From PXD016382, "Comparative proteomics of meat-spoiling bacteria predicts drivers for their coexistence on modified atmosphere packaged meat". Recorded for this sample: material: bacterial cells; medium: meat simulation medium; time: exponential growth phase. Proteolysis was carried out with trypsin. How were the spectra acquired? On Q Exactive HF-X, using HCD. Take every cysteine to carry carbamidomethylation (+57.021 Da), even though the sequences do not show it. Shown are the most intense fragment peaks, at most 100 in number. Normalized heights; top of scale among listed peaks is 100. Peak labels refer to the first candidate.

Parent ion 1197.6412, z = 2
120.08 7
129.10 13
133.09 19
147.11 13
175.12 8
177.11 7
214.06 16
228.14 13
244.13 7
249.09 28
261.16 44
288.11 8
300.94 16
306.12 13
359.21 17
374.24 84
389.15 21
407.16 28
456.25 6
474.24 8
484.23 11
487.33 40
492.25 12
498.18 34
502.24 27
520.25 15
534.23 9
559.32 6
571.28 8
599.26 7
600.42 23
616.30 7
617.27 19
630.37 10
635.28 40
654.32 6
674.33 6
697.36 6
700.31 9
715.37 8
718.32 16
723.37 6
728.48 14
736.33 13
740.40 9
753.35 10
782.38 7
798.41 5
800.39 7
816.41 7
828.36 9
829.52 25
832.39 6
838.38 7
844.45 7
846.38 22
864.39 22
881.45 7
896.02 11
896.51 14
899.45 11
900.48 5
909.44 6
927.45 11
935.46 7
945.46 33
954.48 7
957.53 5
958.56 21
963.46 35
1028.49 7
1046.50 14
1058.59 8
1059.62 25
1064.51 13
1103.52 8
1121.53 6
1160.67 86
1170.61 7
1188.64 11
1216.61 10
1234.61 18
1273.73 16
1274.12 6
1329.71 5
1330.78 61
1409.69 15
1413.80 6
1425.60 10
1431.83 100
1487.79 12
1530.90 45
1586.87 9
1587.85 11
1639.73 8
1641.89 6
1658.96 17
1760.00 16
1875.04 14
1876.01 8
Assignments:
y1-H2O: 129.10
y1: 147.11
int QV: 228.14
y2-NH3: 244.13
b2: 249.09
y2: 261.16
b3-H2O: 288.11
b3: 306.12
y3: 374.24
b4-H2O: 389.15
b4: 407.16
b5-CH4SO: 456.25
y4: 487.33
a5: 492.25
b5-H2O: 502.24
b5: 520.25
y5: 600.42
b6-H2O: 617.27
b6: 635.28
b7-H2O: 718.32
y6: 728.48
b7: 736.33
b8-CH4SO: 800.39
y7: 829.52
b8-H2O: 846.38
b8: 864.39
b9-CH4SO: 899.45
a9: 935.46
b9-H2O: 945.46
y8: 958.56
b9: 963.46
b10-H2O: 1046.50
y9: 1059.62
b10: 1064.51
b11-H2O: 1103.52
b11: 1121.53
y10: 1160.67
prec-H2O++: 1188.64
b12-H2O: 1216.61
b12: 1234.61
y12: 1330.78
y13-H2O: 1413.80
y13: 1431.83
y14: 1530.90
y15: 1658.96
y16: 1760.00
y17: 1875.04
Proposed peptides:
  TM[Oxidation]GTLDTQVTGITTETQLILNK (prob. 99%)
Calculated mass: 2393.2360 Da; Mass error: +13.3 ppm; Explained intensity: 70%; Backbone bonds with an ion: 20 of 21; Source protein: DUF948 domain-containing protein (BTBSAS_200006, A0A1D2JX49); Position in protein: 40-61; Measured neutral mass: 2393.268 Da